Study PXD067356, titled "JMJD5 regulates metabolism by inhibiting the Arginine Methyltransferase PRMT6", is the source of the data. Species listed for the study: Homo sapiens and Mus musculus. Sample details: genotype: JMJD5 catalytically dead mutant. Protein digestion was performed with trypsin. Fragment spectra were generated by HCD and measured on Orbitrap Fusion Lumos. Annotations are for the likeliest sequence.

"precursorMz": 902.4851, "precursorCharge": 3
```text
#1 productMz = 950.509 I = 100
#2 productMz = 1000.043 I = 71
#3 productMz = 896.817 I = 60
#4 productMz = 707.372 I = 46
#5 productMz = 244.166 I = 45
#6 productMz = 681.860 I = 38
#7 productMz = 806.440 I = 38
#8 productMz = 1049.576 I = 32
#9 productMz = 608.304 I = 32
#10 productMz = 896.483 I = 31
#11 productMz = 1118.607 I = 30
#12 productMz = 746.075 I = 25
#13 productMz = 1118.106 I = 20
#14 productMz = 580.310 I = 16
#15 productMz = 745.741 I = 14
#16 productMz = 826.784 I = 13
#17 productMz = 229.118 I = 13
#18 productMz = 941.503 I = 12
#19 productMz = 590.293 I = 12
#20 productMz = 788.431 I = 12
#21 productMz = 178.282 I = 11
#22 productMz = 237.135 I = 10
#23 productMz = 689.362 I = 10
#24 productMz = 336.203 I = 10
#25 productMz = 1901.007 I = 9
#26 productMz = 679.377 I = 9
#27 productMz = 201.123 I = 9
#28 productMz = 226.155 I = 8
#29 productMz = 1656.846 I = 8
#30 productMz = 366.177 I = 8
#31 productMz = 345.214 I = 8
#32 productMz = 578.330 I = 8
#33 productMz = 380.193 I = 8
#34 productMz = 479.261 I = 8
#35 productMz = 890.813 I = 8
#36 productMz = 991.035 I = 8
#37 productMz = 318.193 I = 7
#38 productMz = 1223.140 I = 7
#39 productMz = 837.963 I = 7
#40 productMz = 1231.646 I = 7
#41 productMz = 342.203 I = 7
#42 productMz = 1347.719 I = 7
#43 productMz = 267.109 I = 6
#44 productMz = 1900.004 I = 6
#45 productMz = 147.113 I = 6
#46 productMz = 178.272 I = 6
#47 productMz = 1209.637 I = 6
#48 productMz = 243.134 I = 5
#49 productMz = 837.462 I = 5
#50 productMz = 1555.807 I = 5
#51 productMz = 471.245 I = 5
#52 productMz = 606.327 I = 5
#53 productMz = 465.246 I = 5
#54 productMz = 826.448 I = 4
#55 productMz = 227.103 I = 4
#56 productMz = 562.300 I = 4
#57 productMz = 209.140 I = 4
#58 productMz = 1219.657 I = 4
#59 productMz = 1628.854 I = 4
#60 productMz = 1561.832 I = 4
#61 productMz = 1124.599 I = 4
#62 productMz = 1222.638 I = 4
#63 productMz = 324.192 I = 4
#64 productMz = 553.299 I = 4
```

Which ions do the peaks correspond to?
147.113 → y1+
244.166 → y2+
345.214 → y3+
606.327 → y5+
1219.657 → y10+
1347.719 → y11+
837.462 → y14++
1900.004 → y16+
950.509 → y16++
1000.043 → y17++
1049.576 → y18++
1118.106 → y19++
826.448 → y21+++
229.118 → b2+
342.203 → b3+
471.245 → b4+
608.304 → b5+
707.372 → b6+
806.440 → b7+
1231.646 → b21++
226.155 → y2-H2O+
941.503 → y16-H2O++
991.035 → y17-H2O++
324.192 → b3-H2O+
590.293 → b5-H2O+
689.362 → b6-H2O+
788.431 → b7-H2O+
1222.638 → b21-H2O++
1223.140 → b21-NH3++
201.123 → a2+
580.310 → a5+
679.377 → a6+
896.483 → p-H2O+++
896.817 → p-NH3+++
209.140 → int HV-CO
227.103 → int PE
237.135 → int HV
243.134 → int LE
267.109 → int EH
336.203 → int HVV
366.177 → int EHV
380.193 → int LEH
465.246 → int EHVV
479.261 → int VLEH
553.299 → int PELNV
837.963 → y14++ 13C
1118.607 → y19++ 13C
1901.007 → y16+ 13C

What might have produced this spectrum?
EVLEHVVPELNVQC[Carbamidomethyl]LRLAFNTPK
Confidence: confident
Not ruled out: n/a